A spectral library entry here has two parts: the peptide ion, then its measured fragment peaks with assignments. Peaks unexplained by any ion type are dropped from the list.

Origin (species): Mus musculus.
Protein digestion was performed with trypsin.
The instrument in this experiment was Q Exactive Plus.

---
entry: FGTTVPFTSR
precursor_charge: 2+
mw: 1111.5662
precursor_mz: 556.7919
peak_list:
- Mz: 120.0811
  i: 42
  ion: "immonium F"
- Mz: 158.0925
  i: 4
  ion: "y1-NH3"
- Mz: 175.1194
  i: 19
  ion: "y1"
- Mz: 205.0970
  i: 10
  ion: "b2"
- Mz: 245.1277
  i: 5
  ion: "y2-NH3"
- Mz: 288.1348
  i: 7
  ion: "b3-H2O"
- Mz: 304.1635
  i: 7
  ion: "y5++"
- Mz: 306.1450
  i: 4
  ion: "b3"
- Mz: 346.1741
  i: 4
  ion: "y3-NH3"
- Mz: 389.1819
  i: 10
  ion: "b4-H2O"
- Mz: 488.2532
  i: 6
  ion: "b5-H2O"
- Mz: 590.2950
  i: 6
  ion: "y5-NH3"
- Mz: 607.3199
  i: 100
  ion: "y5"
- Mz: 706.3912
  i: 13
  ion: "y6"
- Mz: 807.4357
  i: 11
  ion: "y7"
- Mz: 965.5077
  i: 8
  ion: "y9"
Match confidence: 99%

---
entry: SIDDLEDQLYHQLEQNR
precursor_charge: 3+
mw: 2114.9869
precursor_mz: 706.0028
peak_list:
- Mz: 173.1283
  i: 100
  ion: "a2"
- Mz: 175.1196
  i: 6
  ion: "y1"
- Mz: 201.1230
  i: 21
  ion: "b2"
- Mz: 229.1176
  i: 3
  ion: "internal ID"
- Mz: 231.0617
  i: 3
  ion: "internal DD"
- Mz: 243.1339
  i: 3
  ion: "internal LE"
- Mz: 244.0929
  i: 4
  ion: "internal DQ"
- Mz: 289.1611
  i: 1
  ion: "y2"
- Mz: 316.1504
  i: 6
  ion: "b3"
- Mz: 344.1434
  i: 7
  ion: "internal IDD"
- Mz: 355.1234
  i: 3
  ion: "internal EDQ-H2O"
- Mz: 357.1776
  i: 1
  ion: "internal DQL"
- Mz: 358.1604
  i: 1
  ion: "internal DLE"
- Mz: 373.1335
  i: 5
  ion: "internal EDQ"
- Mz: 413.1644
  i: 3
  ion: "b4-H2O"
- Mz: 417.2201
  i: 8
  ion: "y3"
- Mz: 431.1789
  i: 4
  ion: "b4"
- Mz: 473.1867
  i: 4
  ion: "internal DDLE"
- Mz: 486.2195
  i: 3
  ion: "internal LEDQ"
- Mz: 546.2627
  i: 6
  ion: "y4"
- Mz: 656.3254
  i: 3
  ion: "y10-NH3++"
- Mz: 659.3464
  i: 10
  ion: "y5"
- Mz: 722.3569
  i: 3
  ion: "y11++"
- Mz: 769.3918
  i: 1
  ion: "y6-H2O"
- Mz: 770.3790
  i: 2
  ion: "y6-NH3"
- Mz: 786.8771
  i: 3
  ion: "y12++"
- Mz: 787.4020
  i: 14
  ion: "y6"
- Mz: 843.4197
  i: 1
  ion: "y13++"
- Mz: 907.4420
  i: 1
  ion: "y7-NH3"
- Mz: 924.4637
  i: 25
  ion: "y7"
- Mz: 958.4427
  i: 9
  ion: "y15++"
- Mz: 1087.5292
  i: 20
  ion: "y8"
- Mz: 1200.6167
  i: 7
  ion: "y9"
- Mz: 1328.6611
  i: 2
  ion: "y10"
- Mz: 1443.6990
  i: 3
  ion: "y11"
Match confidence: 99%

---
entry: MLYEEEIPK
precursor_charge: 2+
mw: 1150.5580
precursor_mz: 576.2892
peak_list:
- Mz: 84.0449
  i: 8
  ion: "immonium E-H2O"
- Mz: 84.0813
  i: 25
  ion: "immonium K-NH3"
- Mz: 86.0969
  i: 63
  ion: "immonium L/I"
- Mz: 102.0552
  i: 5
  ion: "immonium E"
- Mz: 104.0532
  i: 38
  ion: "immonium M"
- Mz: 129.1022
  i: 44
  ion: "y1-H2O"
- Mz: 130.0862
  i: 11
  ion: "y1-NH3"
- Mz: 136.0757
  i: 24
  ion: "immonium Y"
- Mz: 147.1127
  i: 27
  ion: "y1"
- Mz: 183.1490
  i: 6
  ion: "internal IP-CO"
- Mz: 211.1433
  i: 5
  ion: "internal IP"
- Mz: 217.1366
  i: 100
  ion: "a2"
- Mz: 226.1552
  i: 7
  ion: "y2-H2O"
- Mz: 244.1651
  i: 49
  ion: "y2"
- Mz: 245.1315
  i: 24
  ion: "b2"
- Mz: 259.0921
  i: 6
  ion: "internal EE"
- Mz: 265.1179
  i: 5
  ion: "internal YE-CO"
- Mz: 293.1120
  i: 10
  ion: "internal YE"
- Mz: 357.2490
  i: 37
  ion: "y3"
- Mz: 388.1342
  i: 5
  ion: "internal EEE"
- Mz: 422.1537
  i: 6
  ion: "internal YEE"
- Mz: 551.1968
  i: 20
  ion: "internal YEEE"
- Mz: 615.3356
  i: 9
  ion: "y5"
- Mz: 744.3738
  i: 13
  ion: "y6"
- Mz: 907.4363
  i: 31
  ion: "y7"
- Mz: 1020.5224
  i: 5
  ion: "y8"
Match confidence: 99%